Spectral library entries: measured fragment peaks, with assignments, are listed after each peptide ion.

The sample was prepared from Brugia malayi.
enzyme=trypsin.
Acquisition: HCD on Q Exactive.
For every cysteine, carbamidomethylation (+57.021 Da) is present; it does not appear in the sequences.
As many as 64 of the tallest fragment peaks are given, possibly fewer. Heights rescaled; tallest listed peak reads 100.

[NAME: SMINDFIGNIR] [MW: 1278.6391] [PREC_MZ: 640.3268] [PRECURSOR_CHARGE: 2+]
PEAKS
(101.07,21) (102.05,11) (104.05,20) [imm M] (110.07,44) (112.09,9) [imm R-NH3] (115.09,8)
(116.07,9) (120.08,100) [imm F] (129.07,10) (129.10,25) (130.06,12) (130.09,17)
(133.04,9) (133.06,37) (136.08,56) (141.10,11) (143.08,68) (143.12,11)
(147.11,11) (155.08,12) (155.12,10) (157.13,24) (158.09,17) [y1-NH3] (159.09,31)
(171.11,8) (172.96,11) (173.13,18) (175.12,54) [y1] (183.11,12) (185.09,8)
(185.13,24) (186.12,9) (187.14,9) (191.08,47) [a2] (197.13,17) (199.07,8)
(200.14,14) (201.12,29) (215.14,9) (217.14,12) (219.08,32) [b2] (228.13,13)
(229.12,22) (230.08,11) (243.13,8) (244.09,13) (246.14,12) (285.15,8) [internal IGN]
(300.15,8) (325.15,9) (332.16,8) [b3] (343.16,12) [internal IND] (377.14,8) [internal NDF] (400.84,10)
(459.27,37) [y4] (510.27,8) (572.35,29) [y5] (669.33,8) (719.42,31) [y6] (767.39,9)
(834.44,27) [y7] (948.49,55) [y8] (1061.56,11) [y9] (1062.57,11) [y9 13C]
Conf.: firm, 99%